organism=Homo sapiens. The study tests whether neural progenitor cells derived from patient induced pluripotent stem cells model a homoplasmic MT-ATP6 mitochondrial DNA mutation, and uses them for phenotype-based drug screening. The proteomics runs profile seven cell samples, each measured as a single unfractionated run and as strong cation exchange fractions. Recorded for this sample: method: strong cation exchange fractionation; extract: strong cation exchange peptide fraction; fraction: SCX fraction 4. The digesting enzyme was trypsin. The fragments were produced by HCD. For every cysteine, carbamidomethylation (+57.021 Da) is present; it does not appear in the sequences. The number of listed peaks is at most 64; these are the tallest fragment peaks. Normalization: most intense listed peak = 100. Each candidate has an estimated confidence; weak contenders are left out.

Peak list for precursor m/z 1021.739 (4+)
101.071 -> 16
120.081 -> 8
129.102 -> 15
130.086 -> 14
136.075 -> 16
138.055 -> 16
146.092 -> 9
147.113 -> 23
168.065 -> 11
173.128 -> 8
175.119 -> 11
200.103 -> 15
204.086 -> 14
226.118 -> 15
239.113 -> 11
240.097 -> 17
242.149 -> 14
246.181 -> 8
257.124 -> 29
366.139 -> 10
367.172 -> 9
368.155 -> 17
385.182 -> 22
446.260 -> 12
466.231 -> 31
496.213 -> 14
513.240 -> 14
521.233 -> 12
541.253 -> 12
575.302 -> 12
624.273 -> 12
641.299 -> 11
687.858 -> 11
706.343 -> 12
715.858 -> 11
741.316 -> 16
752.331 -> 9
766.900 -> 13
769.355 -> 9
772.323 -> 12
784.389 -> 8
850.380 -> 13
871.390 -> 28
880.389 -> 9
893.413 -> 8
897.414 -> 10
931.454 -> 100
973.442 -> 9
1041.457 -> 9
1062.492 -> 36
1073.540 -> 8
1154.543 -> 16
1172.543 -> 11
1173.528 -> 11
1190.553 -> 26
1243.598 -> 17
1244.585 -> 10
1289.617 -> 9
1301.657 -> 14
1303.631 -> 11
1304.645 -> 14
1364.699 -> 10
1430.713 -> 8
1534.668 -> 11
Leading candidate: TQHEEFVTSLAQQQQQQQQQQQQLQMPQMEAEVK as its M+1 isotope, probability 85%
Modifications: none | Molecular formula: C170H272N52O61S2 | Calculated mass: 4081.9222 Da | Intensity explained: 62% | Protein match: Calcium homeostasis endoplasmic reticulum protein (CHERP, Q8IWX8) | Residues: 319-352 | Species: Homo sapiens | Precursor neutral mass: 4082.927 Da (M+1 peak)
Assigned peaks:
mz,ion
147.11,y1+
246.18,y2+
446.26,y4+
575.30,y5+
706.34,y6+
931.45,y8+
466.23,y8++
1062.49,y9+
1190.55,y10+
1303.63,y11+
367.17,b3+
496.21,b4+
772.32,b6+
871.39,b7+
1243.60,b11+
129.10,y1-H2O+
130.09,y1-NH3+
1173.53,y10-NH3+
240.10,b4-NH3++
1041.46,b9-H2O+
521.23,b9-H2O++
1154.54,b10-H2O+
200.10,int AQ
226.12,int PQ
242.15,int QL
257.12,int QQ
385.18,int QQQ
513.24,int QQQQ
101.07,Q immonium
120.08,F immonium
1304.65,y11+ 13C